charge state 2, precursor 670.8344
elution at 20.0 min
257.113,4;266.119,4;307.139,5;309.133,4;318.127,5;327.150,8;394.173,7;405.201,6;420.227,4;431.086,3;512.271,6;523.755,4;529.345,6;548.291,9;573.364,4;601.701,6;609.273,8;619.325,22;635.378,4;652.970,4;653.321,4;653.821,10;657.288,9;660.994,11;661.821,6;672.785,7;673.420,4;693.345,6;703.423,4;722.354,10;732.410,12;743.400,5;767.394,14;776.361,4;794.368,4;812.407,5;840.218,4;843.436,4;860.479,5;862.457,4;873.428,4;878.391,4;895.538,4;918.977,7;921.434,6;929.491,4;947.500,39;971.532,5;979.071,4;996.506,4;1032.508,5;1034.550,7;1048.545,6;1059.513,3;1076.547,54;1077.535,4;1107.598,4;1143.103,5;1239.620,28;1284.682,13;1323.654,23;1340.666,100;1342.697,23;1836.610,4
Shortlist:
1. TYESQLAQIC(+57.02)K (prob. 0.99)
Mods: carbamidomethylation on C10 | Calculated mass: 1339.6442 Da | Error: +7.5 ppm | Share of listed intensity explained: 33% | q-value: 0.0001 | Taxon: Phytophthora nicotianae | Precursor neutral mass: 1339.654 Da | Order taken from the database: C10-K11
Fragment ions:
257.113,4 (n/a);266.119,4 (n/a);307.139,5 (y_2);309.133,4 (n/a);318.127,5 (n/a);327.150,8 (n/a);394.173,7 (n/a);405.201,6 (n/a);420.227,4 (y_3);431.086,3 (n/a);512.271,6 (n/a);523.755,4 (n/a);529.345,6 (n/a);548.291,9 (y_4);573.364,4 (n/a);601.701,6 (n/a);609.273,8 (n/a);619.325,22 (y_5);635.378,4 (n/a);652.970,4 (n/a);653.321,4 (n/a);653.821,10 (n/a);657.288,9 (n/a);660.994,11 (n/a);661.821,6 (p-H2O^2+);672.785,7 (n/a);673.420,4 (n/a);693.345,6 (n/a);703.423,4 (n/a);722.354,10 (n/a);732.410,12 (y_6);743.400,5 (n/a);767.394,14 (n/a);776.361,4 (b_7-NH3);794.368,4 (n/a);812.407,5 (n/a);840.218,4 (n/a);843.436,4 (y_7-NH3);860.479,5 (y_7);862.457,4 (n/a);873.428,4 (n/a);878.391,4 (n/a);895.538,4 (n/a);918.977,7 (n/a);921.434,6 (b_8);929.491,4 (y_8-H2O);947.500,39 (y_8);971.532,5 (n/a);979.071,4 (n/a);996.506,4 (n/a);1032.508,5 (n/a);1034.550,7 (n/a);1048.545,6 (n/a);1059.513,3 (y_9-NH3);1076.547,54 (y_9);1077.535,4 (n/a);1107.598,4 (n/a);1143.103,5 (n/a);1239.620,28 (y_10);1284.682,13 (n/a);1323.654,23 (n/a);1340.666,100 (n/a);1342.697,23 (n/a);1836.610,4 (n/a)

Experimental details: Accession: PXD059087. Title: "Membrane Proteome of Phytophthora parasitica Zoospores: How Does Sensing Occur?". Sample: Phytophthora nicotianae. Experimental condition: material: zoospore flagella membrane fraction; time: zoospore stage; medium: V8 liquid medium, then 2% water agar for 7 days, zoospores released in water; extract: membrane-enriched (Mem-PER), SDS-PAGE gel band in-gel tryptic digest. Enzyme used for proteolysis: trypsin. MS/MS acquired on timsTOF Pro.